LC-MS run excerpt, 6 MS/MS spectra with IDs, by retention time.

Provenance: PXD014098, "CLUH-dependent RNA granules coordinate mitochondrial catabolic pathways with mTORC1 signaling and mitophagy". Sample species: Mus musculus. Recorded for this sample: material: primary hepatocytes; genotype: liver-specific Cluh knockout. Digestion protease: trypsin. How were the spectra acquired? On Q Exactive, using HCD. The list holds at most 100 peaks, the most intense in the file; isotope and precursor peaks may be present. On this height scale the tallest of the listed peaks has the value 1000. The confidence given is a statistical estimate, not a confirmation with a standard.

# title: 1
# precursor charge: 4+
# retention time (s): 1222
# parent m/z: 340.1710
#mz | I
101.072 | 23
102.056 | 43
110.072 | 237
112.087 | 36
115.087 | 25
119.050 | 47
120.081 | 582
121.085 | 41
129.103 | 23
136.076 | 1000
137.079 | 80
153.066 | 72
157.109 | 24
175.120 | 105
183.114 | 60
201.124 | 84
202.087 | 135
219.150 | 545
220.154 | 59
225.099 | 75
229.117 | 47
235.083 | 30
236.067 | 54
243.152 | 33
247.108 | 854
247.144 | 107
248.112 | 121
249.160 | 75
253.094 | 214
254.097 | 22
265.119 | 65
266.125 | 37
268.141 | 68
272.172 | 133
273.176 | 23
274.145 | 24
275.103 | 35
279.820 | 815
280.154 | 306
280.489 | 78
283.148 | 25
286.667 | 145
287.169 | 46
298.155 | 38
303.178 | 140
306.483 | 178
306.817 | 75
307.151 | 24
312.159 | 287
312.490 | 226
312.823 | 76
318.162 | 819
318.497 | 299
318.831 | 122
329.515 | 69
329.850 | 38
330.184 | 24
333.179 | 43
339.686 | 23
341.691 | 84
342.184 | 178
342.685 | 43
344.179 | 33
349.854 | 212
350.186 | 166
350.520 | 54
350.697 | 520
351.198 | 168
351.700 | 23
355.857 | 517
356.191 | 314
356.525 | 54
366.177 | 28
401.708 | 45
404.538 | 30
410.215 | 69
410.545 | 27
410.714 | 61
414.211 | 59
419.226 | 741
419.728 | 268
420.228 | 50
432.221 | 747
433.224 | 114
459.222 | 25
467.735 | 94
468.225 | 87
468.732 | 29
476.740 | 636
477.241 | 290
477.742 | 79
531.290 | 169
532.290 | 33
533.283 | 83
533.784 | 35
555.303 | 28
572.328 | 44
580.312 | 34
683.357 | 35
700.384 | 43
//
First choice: EYLDHQSGRPR - almost certain
Modifications: none
Formula: C57H88N20O19
Explained intensity: 61%
Cleavages seen: 9 of 10
Taxon: Mus musculus
Order not shown by the fragments: G8-R9
Peak assignments:
101.07 → imm(Q)
102.06 → a(1)
110.07 → imm(H)
112.09 → imm(R-NH3)
136.08 → imm(Y)
137.08 → imm(Y) iso1
157.11 → y(1)-H2O
175.12 → y(1)
201.12 → int(LD-CO)
225.10 → int(DH-CO)
229.12 → int(LD)
243.15 → y(4)^2
253.09 → int(DH)
254.10 → int(DH) iso1
265.12 → a(2)
266.13 → int(HQ)
272.17 → y(2)
273.18 → y(2) iso1
275.10 → b(2)-H2O
279.82 → y(7)^3
280.15 → y(7)^3 iso1
280.49 → y(7)^3 iso2
286.67 → y(5)^2
287.17 → y(5)^2 iso1
318.16 → y(8)^3
318.50 → y(8)^3 iso1
318.83 → y(8)^3 iso2
342.18 → y(6)-NH3^2
342.69 → y(6)-NH3^2 iso1
350.70 → y(6)^2
351.20 → y(6)^2 iso1
351.70 → y(6)^2 iso2
355.86 → y(9)^3
356.19 → y(9)^3 iso1
356.53 → y(9)^3 iso2
366.18 → int(LDH)
410.22 → y(10)^3
410.55 → y(10)^3 iso1
419.23 → y(7)^2
419.73 → y(7)^2 iso1
420.23 → y(7)^2 iso2
467.74 → y(8)-H2O^2
468.23 → y(8)-NH3^2
476.74 → y(8)^2
477.24 → y(8)^2 iso1
477.74 → y(8)^2 iso2
533.28 → y(9)^2
533.78 → y(9)^2 iso1
555.30 → y(5)-NH3
572.33 → y(5)
683.36 → y(6)-NH3
700.38 → y(6)

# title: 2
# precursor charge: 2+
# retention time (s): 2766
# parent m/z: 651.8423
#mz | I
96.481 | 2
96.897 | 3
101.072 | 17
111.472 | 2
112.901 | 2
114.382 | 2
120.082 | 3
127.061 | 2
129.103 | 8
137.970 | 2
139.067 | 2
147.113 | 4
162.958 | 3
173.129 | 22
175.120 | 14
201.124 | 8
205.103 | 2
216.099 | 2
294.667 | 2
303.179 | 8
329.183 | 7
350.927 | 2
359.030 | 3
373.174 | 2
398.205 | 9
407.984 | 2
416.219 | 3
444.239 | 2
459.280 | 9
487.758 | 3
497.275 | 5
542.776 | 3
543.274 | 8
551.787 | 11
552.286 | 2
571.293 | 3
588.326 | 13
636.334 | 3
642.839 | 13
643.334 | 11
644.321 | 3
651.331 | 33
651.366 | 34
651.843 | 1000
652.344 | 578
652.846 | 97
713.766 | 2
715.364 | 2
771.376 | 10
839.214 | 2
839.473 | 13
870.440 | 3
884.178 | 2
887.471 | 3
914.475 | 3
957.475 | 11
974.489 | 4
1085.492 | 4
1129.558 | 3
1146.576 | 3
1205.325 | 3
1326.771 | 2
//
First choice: SLQSVAEERAGR - almost certain
Modifications: none
Formula: C52H91N19O20
Explained intensity: 92%
Cleavages seen: 7 of 11
Taxon: Mus musculus
Order not shown by the fragments: S1-L2, V5-E7, A10-G11
Peak assignments:
101.07 → imm(Q)
173.13 → a(2)
175.12 → y(1)
201.12 → b(2)
216.10 → int(QS)
303.18 → y(3)
329.18 → b(3)
398.21 → b(4)-H2O
416.22 → b(4)
444.24 → y(8)^2
459.28 → y(4)
487.76 → y(9)^2
497.28 → b(5)-H2O
542.78 → y(10)-H2O^2
543.27 → y(10)-NH3^2
551.79 → y(10)^2
552.29 → y(10)^2 iso1
571.29 → y(5)-NH3
588.33 → y(5)
642.84 → parent-H2O^2
651.84 → parent^2
652.34 → parent^2 iso1
652.85 → parent^2 iso2
715.36 → b(7)
771.38 → y(7)-NH3
870.44 → y(8)-NH3
887.47 → y(8)
957.48 → y(9)-NH3

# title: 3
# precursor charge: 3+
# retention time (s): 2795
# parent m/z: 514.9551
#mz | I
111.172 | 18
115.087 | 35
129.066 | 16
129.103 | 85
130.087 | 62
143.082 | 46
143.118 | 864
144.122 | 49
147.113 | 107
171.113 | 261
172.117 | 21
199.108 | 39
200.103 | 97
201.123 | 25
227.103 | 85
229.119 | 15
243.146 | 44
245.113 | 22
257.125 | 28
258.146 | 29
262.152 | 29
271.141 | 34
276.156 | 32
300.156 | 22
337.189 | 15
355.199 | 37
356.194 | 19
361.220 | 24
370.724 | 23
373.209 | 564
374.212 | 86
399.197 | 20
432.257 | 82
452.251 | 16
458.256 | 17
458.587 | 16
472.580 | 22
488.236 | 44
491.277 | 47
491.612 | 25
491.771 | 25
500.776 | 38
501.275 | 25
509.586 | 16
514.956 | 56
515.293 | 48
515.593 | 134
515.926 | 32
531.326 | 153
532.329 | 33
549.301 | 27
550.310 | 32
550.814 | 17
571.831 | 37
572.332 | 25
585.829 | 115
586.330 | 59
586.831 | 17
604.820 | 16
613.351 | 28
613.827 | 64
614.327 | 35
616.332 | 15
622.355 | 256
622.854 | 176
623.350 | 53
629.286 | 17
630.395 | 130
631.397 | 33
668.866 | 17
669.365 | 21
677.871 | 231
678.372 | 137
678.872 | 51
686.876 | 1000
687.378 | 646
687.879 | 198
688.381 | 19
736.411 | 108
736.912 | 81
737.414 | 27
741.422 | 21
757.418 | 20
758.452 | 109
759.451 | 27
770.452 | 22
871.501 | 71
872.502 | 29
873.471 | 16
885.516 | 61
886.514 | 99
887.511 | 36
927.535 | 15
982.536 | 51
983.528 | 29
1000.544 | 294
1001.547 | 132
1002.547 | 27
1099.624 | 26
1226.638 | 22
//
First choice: AVETIRSGLKDPEK - almost certain
Modifications: none
Formula: C66H115N19O23
Explained intensity: 70%
Cleavages seen: 11 of 13
Taxon: Mus musculus
Order not shown by the fragments: I5-R6, G8-L9
Peak assignments:
129.10 → y(1)-H2O
130.09 → y(1)-NH3
143.12 → a(2)
144.12 → a(2) iso1
147.11 → y(1)
171.11 → b(2)
172.12 → b(2) iso1
199.11 → int(PE-CO)
201.12 → int(VE-CO)
227.10 → int(PE)
229.12 → int(VE)
258.15 → y(2)-H2O
276.16 → y(2)
300.16 → b(3)
355.20 → y(3)-H2O
373.21 → y(3)
374.21 → y(3) iso1
458.26 → y(12)^3
458.59 → y(12)^3 iso1
488.24 → y(4)
491.28 → y(13)^3
491.61 → y(13)^3 iso1
514.96 → parent^3
515.29 → parent^3 iso1
571.83 → y(10)^2
572.33 → y(10)^2 iso1
585.83 → b(11)^2
586.33 → b(11)^2 iso1
586.83 → b(11)^2 iso2
613.35 → y(11)-H2O^2
616.33 → y(5)
622.36 → y(11)^2
622.85 → y(11)^2 iso1
623.35 → y(11)^2 iso2
677.87 → y(12)-H2O^2
678.37 → y(12)-H2O^2 iso1
678.87 → y(12)-H2O^2 iso2
686.88 → y(12)^2
687.38 → y(12)^2 iso1
687.88 → y(12)^2 iso2
688.38 → y(12)^2 iso3
736.41 → y(13)^2
736.91 → y(13)^2 iso1
737.41 → y(13)^2 iso2
757.42 → b(7)
873.47 → y(8)
927.54 → b(9)

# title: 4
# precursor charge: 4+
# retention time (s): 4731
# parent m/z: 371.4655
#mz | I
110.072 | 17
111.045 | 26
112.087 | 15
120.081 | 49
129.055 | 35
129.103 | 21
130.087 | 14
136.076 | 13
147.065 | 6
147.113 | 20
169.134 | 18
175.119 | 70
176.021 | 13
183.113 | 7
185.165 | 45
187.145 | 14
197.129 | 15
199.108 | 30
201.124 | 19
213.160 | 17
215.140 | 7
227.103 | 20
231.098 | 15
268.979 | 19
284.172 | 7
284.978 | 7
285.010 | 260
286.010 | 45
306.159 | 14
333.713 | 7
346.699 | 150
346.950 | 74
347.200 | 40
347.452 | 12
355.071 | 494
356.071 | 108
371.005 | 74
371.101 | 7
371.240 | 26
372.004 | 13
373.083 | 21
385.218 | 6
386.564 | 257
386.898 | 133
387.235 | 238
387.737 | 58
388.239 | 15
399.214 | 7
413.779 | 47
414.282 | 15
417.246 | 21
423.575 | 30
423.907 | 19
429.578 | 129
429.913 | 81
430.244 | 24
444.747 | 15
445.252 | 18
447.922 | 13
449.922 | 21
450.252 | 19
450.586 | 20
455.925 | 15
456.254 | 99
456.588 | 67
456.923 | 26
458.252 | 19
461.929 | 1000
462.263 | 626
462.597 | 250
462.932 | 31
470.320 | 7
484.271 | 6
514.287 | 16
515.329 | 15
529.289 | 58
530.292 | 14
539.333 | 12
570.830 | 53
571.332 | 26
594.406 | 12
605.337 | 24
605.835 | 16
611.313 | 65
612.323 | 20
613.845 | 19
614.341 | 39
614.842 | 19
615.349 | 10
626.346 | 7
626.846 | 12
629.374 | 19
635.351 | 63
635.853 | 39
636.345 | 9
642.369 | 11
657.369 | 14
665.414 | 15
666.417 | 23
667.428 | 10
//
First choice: VPEIRDVTRIER - almost certain
Modifications: none
Formula: C63H111N21O20
Explained intensity: 62%
Cleavages seen: 7 of 11
Taxon: Mus musculus
Order not shown by the fragments: I4-R5, V7-R9, I10-E11
Peak assignments:
112.09 → imm(R-NH3)
169.13 → a(2)
175.12 → y(1)
183.11 → int(VT-H2O)
197.13 → b(2)
199.11 → int(PE-CO)
201.12 → int(VT)
227.10 → int(PE)
346.70 → y(11)^4
346.95 → y(11)^4 iso1
347.20 → y(11)^4 iso2
347.45 → y(11)^4 iso3
371.24 → int(TRI)
385.22 → int(IRD)
386.56 → y(9)^3
386.90 → y(9)^3 iso1
387.24 → y(6)^2
387.74 → y(6)^2 iso1
388.24 → y(6)^2 iso2
417.25 → y(3)
429.58 → y(10)^3
429.91 → y(10)^3 iso1
430.24 → y(10)^3 iso2
444.75 → y(7)^2
461.93 → y(11)^3
462.26 → y(11)^3 iso1
462.60 → y(11)^3 iso2
462.93 → y(11)^3 iso3
514.29 → y(8)-NH3^2
570.83 → y(9)-NH3^2
571.33 → y(9)-NH3^2 iso1
611.31 → int(PEIRD)
635.35 → y(10)-NH3^2
635.85 → y(10)-NH3^2 iso1
657.37 → y(5)-NH3

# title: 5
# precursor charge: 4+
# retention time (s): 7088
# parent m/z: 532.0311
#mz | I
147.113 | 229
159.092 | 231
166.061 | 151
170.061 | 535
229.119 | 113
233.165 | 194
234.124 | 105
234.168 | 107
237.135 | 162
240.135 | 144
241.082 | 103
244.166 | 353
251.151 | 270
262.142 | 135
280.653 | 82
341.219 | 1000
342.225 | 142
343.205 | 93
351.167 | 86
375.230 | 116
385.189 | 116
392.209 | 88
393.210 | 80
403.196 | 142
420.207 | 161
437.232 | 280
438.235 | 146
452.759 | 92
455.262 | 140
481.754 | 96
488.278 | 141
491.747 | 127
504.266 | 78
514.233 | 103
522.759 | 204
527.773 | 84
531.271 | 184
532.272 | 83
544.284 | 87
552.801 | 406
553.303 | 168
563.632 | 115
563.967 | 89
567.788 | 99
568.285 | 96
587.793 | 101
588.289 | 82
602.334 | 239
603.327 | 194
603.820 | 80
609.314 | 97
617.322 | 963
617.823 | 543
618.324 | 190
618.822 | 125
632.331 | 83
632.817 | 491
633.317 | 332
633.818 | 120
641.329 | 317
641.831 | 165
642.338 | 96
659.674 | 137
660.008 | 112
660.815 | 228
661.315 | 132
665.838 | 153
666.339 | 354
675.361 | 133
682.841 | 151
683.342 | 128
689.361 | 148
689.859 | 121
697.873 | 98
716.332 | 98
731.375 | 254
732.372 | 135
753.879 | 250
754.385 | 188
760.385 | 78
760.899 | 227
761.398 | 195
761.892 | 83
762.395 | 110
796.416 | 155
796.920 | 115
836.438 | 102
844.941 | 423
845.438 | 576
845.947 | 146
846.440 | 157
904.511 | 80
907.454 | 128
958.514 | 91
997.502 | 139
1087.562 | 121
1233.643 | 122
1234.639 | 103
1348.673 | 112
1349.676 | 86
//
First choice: WIHPASGRVYNIEFNPPK - almost certain
Modifications: none
Formula: C100H145N27O25
Explained intensity: 43%
Cleavages seen: 11 of 17
Taxon: Mus musculus
Order not shown by the fragments: W1-I2, S6-N11
Peak assignments:
147.11 → y(1)
159.09 → imm(W)
244.17 → y(2)
341.22 → y(3)
342.23 → y(3) iso1
437.23 → b(3)
438.24 → b(3) iso1
455.26 → y(4)
527.77 → parent-NH3^4
563.63 → y(15)^3
563.97 → y(15)^3 iso1
602.33 → y(5)
609.31 → y(16)^3
632.82 → b(11)-NH3^2
633.32 → b(11)-NH3^2 iso1
633.82 → b(11)-NH3^2 iso2
641.33 → b(11)^2
641.83 → b(11)^2 iso1
642.34 → b(11)^2 iso2
689.36 → b(12)-NH3^2
689.86 → b(12)-NH3^2 iso1
697.87 → b(12)^2
731.38 → y(6)
732.37 → y(6) iso1
753.88 → b(13)-NH3^2
754.39 → b(13)-NH3^2 iso1
760.90 → y(13)^2
761.40 → y(13)^2 iso1
796.42 → y(14)^2
796.92 → y(14)^2 iso1
836.44 → y(15)-NH3^2
844.94 → y(15)^2
845.44 → y(15)^2 iso1
845.95 → y(15)^2 iso2
Probable second peptide in the scan: EKYQEEFEHFQQELDK, 4+, precursor 532.50. Ions: y(2) 262.14, y(4) 504.27, y(5) 632.33, y(6) 760.39, y(7) 907.45

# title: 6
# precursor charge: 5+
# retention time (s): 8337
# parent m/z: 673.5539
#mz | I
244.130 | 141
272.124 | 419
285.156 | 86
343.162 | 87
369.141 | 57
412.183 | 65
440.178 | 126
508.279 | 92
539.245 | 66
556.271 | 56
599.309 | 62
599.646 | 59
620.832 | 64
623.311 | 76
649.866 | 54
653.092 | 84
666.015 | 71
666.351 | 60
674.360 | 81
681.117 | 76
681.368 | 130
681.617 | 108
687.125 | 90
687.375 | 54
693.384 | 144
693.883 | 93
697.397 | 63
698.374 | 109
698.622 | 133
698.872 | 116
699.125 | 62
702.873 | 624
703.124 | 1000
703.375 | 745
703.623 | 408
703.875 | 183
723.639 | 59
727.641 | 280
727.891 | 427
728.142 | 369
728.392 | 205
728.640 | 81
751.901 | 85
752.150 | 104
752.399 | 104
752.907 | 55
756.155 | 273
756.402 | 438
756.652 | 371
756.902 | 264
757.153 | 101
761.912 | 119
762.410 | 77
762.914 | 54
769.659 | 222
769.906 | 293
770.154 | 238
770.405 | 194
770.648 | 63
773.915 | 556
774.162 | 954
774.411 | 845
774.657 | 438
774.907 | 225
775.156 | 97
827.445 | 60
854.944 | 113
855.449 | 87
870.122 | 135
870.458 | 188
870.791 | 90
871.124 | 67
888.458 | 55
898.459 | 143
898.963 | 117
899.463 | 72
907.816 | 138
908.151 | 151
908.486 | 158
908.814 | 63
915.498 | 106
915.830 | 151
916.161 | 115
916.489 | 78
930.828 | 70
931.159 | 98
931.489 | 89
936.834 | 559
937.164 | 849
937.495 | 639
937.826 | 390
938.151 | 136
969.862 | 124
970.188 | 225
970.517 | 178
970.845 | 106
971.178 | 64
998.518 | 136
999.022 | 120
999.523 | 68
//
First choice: DGVANVSIEDRVISLSGEHSIIGRTM(+15.99)VVHEK - almost certain
Modifications: oxidation on M26
Formula: C142H239N43O49S
Explained intensity: 31%
Cleavages seen: 11 of 30
Taxon: Mus musculus
Order not shown by the fragments: D1-V3, N5-V6, E9-I13, S14-L15, G17-E18, I21-K31
Peak assignments:
244.13 → a(3)
272.12 → b(3)
285.16 → int(VAN)
343.16 → b(4)
440.18 → b(5)-NH3
539.25 → b(6)-NH3
556.27 → b(6)
599.31 → y(16)^3
599.65 → y(16)^3 iso1
649.87 → y(11)^2
666.02 → y(18)^3
666.35 → y(18)^3 iso1
693.38 → y(12)^2
693.88 → y(12)^2 iso1
761.91 → y(13)^2
762.41 → y(13)^2 iso1
762.91 → y(13)^2 iso2
854.94 → y(15)^2
855.45 → y(15)^2 iso1
870.12 → y(23)^3
870.46 → y(23)^3 iso1
870.79 → y(23)^3 iso2
871.12 → y(23)^3 iso3
898.46 → y(16)^2
898.96 → y(16)^2 iso1
899.46 → y(16)^2 iso2
907.82 → y(24)^3
908.15 → y(24)^3 iso1
908.49 → y(24)^3 iso2
908.81 → y(24)^3 iso3
936.83 → y(25)^3
937.16 → y(25)^3 iso1
937.50 → y(25)^3 iso2
937.83 → y(25)^3 iso3
998.52 → y(18)^2
999.02 → y(18)^2 iso1
999.52 → y(18)^2 iso2